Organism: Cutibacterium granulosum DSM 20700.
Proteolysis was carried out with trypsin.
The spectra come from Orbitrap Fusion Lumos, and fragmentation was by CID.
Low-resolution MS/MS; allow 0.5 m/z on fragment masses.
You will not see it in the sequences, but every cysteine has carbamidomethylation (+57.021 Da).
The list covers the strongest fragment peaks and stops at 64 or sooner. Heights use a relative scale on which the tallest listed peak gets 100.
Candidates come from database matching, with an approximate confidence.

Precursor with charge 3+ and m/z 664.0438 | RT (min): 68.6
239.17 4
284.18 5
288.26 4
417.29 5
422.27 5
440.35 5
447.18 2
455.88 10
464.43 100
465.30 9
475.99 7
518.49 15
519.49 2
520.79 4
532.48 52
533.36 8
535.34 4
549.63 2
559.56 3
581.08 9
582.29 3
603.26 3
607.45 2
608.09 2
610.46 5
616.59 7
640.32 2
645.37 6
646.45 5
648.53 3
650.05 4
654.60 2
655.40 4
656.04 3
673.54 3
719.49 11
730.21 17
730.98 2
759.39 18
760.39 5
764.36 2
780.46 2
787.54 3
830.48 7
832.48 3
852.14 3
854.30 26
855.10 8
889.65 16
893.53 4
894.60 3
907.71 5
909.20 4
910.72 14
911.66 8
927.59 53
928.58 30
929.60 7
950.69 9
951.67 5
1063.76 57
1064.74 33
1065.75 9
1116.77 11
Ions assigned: 288.26 is y2+ +IR | 417.29 is y3+ +E | 759.39 is y6+ +NLD | 830.48 is y7+ +A | 927.59 is y8+ +P | 464.43 is y8++ | 549.63 is y10++ +GL | 854.30 is y15++ | 910.72 is y16++ +L | 284.18 is b3+ +GIL | 893.53 is b8+ | 950.69 is b9+ +G | 475.99 is b9++ | 1063.76 is b10+ +L | 581.08 is b11++ +P | 616.59 is b12++ +A | 673.54 is b13++ +N | 730.21 is b14++ +L | 787.54 is b15++ +D | 852.14 is b16++ +E | 532.48 is y4+ or b10++ | 760.39 is y6+ iso1 | 928.58 is y8+ iso1 | 951.67 is b9+ iso1 | 1064.74 is b10+ iso1
Candidate: GILPVHLYGLPANLDEIR
How sure: 0.99
PTMs: none | Elemental formula: C92H148N24O25 | Precursor error: +2.4 ppm | Bond coverage: 11 of 17 | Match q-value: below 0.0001 | Precursor neutral mass: 1989.110 Da | Residues whose order the peaks leave open: G1-I2, P4-Y8, I17-R18